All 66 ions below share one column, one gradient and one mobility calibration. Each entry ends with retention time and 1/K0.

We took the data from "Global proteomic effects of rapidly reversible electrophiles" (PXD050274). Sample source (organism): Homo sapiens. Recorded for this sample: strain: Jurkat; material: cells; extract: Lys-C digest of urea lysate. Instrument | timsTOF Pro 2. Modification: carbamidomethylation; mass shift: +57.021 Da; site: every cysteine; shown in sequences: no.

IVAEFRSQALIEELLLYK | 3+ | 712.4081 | 47.9 min | 0.950
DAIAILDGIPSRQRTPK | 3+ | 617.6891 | 32.3 min | 0.863
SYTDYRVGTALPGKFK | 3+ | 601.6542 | 28.3 min | 0.863
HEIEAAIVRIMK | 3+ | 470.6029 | 30.8 min | 0.787
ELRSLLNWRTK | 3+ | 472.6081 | 30.4 min | 0.738
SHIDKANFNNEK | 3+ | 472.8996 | 14.7 min | 0.788
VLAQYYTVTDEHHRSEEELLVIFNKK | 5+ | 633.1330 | 35.4 min | 0.852
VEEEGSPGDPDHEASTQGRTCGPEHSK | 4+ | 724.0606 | 15.5 min | 0.878
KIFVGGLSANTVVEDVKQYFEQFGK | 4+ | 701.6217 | 51.0 min | 0.931
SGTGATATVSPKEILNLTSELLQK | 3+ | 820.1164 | 48.5 min | 1.045
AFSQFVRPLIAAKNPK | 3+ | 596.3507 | 31.2 min | 0.888
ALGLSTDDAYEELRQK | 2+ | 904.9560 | 31.3 min | 1.155
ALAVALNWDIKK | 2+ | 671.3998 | 35.3 min | 0.976
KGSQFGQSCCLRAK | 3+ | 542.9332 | 17.1 min | 0.802
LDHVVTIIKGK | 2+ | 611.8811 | 22.7 min | 0.929
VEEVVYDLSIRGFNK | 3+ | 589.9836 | 36.4 min | 0.879
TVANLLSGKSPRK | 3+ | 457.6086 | 21.3 min | 0.722
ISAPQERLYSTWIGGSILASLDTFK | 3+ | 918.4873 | 51.8 min | 1.106
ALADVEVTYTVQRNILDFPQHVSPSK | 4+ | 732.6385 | 40.3 min | 0.935
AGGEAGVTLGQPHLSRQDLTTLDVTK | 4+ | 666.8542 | 32.1 min | 0.922
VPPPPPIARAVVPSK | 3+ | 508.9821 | 29.6 min | 0.832
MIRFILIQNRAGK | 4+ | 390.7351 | 31.4 min | 0.716
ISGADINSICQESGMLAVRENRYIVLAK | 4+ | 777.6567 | 38.3 min | 0.958
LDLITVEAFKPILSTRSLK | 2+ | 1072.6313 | 42.3 min | 1.256
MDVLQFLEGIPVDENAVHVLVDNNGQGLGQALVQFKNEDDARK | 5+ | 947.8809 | 53.4 min | 1.086
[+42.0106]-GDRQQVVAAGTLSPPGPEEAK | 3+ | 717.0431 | 48.9 min | 0.995
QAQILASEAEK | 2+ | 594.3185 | 22.1 min | 0.910
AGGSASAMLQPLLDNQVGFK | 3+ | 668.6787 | 42.7 min | 0.886
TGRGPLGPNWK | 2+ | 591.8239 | 23.0 min | 0.881
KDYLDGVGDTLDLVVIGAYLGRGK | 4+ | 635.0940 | 48.8 min | 0.870
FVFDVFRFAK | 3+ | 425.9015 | 43.6 min | 0.738
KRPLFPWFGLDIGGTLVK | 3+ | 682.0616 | 45.4 min | 0.854
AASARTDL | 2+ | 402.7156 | 17.0 min | 0.729
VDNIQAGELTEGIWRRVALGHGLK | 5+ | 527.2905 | 39.0 min | 0.777
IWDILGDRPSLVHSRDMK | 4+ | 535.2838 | 33.1 min | 0.835
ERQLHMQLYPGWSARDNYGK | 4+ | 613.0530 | 28.6 min | 0.899
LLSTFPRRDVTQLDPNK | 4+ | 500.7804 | 28.3 min | 0.831
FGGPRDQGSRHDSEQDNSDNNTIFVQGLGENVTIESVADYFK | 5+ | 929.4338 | 44.5 min | 1.010
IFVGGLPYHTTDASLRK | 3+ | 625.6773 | 29.6 min | 0.890
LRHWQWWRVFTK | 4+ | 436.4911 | 34.6 min | 0.745
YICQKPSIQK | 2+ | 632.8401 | 18.0 min | 0.910
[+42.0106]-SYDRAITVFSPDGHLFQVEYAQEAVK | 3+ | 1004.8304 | 43.4 min | 1.066
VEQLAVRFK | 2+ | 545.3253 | 26.3 min | 0.884
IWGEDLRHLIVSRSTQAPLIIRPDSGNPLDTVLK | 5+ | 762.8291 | 43.5 min | 1.042
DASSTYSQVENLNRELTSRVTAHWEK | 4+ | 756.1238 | 38.5 min | 0.947
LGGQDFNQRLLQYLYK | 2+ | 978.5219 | 40.7 min | 1.181
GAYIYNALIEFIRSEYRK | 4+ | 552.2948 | 48.3 min | 0.786
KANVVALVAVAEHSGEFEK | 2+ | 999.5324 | 34.9 min | 1.253
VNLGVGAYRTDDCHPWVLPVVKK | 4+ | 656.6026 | 34.2 min | 0.894
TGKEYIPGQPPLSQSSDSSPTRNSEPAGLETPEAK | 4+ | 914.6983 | 28.1 min | 0.978
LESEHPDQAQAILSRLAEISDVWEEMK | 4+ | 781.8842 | 51.2 min | 0.872
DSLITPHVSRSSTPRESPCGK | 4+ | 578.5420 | 21.2 min | 0.824
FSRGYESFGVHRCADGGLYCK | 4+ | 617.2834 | 24.6 min | 0.881
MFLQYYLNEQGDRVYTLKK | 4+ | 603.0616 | 36.6 min | 0.807
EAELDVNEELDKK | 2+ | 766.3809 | 25.4 min | 1.004
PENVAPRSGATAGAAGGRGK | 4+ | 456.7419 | 14.0 min | 0.786
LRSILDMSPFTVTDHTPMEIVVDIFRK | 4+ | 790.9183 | 53.3 min | 0.982
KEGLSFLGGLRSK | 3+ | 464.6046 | 29.2 min | 0.771
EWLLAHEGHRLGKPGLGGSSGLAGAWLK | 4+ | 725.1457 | 34.8 min | 0.992
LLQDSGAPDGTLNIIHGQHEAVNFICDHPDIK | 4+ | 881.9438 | 36.4 min | 1.075
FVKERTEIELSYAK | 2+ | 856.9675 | 25.0 min | 1.104
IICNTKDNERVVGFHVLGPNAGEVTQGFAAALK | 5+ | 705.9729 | 37.6 min | 0.997
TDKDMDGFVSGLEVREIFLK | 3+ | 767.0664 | 42.2 min | 1.013
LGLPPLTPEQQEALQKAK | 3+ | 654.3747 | 33.2 min | 0.884
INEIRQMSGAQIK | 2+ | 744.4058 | 23.6 min | 0.987
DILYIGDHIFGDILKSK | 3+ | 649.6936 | 47.1 min | 0.881